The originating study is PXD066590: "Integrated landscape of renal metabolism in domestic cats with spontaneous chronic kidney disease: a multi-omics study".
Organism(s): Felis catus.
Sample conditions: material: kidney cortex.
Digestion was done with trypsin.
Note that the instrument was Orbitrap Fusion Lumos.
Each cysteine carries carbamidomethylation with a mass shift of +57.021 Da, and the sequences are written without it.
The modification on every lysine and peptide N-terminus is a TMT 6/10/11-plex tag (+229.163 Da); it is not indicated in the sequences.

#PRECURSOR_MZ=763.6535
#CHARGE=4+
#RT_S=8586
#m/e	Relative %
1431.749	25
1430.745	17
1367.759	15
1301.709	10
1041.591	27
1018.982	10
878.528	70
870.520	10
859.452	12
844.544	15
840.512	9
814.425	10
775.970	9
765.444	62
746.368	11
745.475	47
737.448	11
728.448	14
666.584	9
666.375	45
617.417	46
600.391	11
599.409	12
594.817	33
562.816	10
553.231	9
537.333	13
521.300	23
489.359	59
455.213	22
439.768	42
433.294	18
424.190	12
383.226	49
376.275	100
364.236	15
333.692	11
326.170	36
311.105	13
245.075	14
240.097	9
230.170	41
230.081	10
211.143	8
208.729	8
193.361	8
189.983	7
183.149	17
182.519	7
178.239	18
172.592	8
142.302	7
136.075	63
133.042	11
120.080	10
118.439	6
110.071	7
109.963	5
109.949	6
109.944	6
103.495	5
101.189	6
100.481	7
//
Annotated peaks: 376.275 y1 | 489.359 y2 | 617.417 y3 | 745.475 y4 | 844.544 y5 | 537.333 b3 | 666.375 b4 | 333.692 b4(2+) | 765.444 b5 | 383.226 b5(2+) | 878.528 b6 | 439.768 b6(2+) | 1041.591 b7 | 521.300 b7(2+) | 594.817 b8(2+) | 1301.709 b9 | 1430.745 b10 | 599.409 y3-H2O | 600.391 y3-NH3 | 728.448 y4-NH3 | 737.448 a5 | 183.149 int PI-CO | 211.143 int PI | 245.075 int DE | 311.105 int YM[Oxidation] | 326.170 int PID | 424.190 int IYM[Oxidation] | 455.213 int EPID | 553.231 int YM[Oxidation]IE | 110.071 H immonium | 133.042 C(cam) immonium | 136.075 Y immonium | 230.170 cleaved tag | 1431.749 b10 M+1
Top hit: HGLEVIYM[Oxidation]IEPIDEYCVQQLK
Chance of being right: 99%
Modified residues: oxidation on M8; Theoretical neutral mass: 3050.5863 Da; Mass error: -0.4 ppm; Share of listed intensity explained: 79%; Organism: Felis catus; Precursor neutral mass: 3050.585 Da; Order not fixed by the main ion series: H1-L3, P11-C16